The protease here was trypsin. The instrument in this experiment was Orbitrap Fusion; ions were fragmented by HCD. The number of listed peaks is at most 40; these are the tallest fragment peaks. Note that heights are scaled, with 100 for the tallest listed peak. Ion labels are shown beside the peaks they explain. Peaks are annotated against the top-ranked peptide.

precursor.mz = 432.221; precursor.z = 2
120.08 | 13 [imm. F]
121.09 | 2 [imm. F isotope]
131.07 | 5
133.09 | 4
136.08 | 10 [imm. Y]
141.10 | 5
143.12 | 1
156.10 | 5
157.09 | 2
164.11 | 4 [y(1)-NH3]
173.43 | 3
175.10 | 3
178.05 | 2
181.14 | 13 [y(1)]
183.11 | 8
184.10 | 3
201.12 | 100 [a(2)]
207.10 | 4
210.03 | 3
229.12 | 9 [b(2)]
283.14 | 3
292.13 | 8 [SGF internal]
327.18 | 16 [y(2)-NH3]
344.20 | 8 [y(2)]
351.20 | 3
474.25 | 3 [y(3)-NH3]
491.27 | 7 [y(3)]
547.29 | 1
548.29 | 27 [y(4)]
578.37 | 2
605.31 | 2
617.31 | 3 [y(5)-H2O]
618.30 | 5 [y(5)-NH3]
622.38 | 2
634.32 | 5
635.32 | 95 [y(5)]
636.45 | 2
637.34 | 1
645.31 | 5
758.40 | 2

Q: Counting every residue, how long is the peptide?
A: Residue count: 7.

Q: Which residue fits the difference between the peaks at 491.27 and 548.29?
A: A residue mass of 57.02, that of glycine (G), matches the observed gap of 57.02.

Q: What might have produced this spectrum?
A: DLSGFYR(+6)
Posterior probability: 0.99
Other candidates: none

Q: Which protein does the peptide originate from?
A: Nuclear speckle splicing regulatory protein 1 (NSRP1, Q9H0G5), residues 179 to 185.

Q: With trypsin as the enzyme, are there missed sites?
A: No, none.